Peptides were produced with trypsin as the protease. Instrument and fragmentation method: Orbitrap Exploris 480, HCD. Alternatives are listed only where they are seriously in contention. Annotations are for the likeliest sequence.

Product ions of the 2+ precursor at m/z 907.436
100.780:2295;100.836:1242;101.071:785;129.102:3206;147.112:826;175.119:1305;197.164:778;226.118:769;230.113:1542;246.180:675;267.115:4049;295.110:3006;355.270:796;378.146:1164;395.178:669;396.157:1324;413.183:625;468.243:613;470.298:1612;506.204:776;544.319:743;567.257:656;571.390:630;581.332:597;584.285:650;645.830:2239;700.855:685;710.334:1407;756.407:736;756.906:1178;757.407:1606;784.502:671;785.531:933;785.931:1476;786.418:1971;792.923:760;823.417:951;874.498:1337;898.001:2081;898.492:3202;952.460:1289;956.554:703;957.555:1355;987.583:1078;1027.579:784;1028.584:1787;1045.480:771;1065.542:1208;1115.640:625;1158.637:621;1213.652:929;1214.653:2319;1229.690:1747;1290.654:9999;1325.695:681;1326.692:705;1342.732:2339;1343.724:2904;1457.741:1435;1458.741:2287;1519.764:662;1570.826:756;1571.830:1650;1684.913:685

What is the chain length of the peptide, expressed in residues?
15 amino acid residues.

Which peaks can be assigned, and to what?
147.112: y1 +K
246.180: y2 +V
710.334: y6
823.417: y7 +I
952.460: y8 +E
1065.542: y9 +L
1290.654: y11 +PQ
645.830: y11^2
1519.764: y13 +TQ
295.110: b2 +MY
396.157: b3 +T
129.102: y1-H2O
700.855: y12-H2O^2
378.146: b3-H2O
506.204: b4-H2O
267.115: a2
468.243: internal-PQLE
581.332: internal-PQLEI
101.071: imm Q

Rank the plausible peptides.
#1 MYTQPQLEIYADDVK 99%
Further peaks fit a co-eluting peptide: KLLDQGEAGDNVGLLLR (2+, m/z 906.00): y1 175.119, b3 355.270, b4 470.298, y5 571.390, y7 784.502, y9 956.554, y10 1027.579, y12 1213.652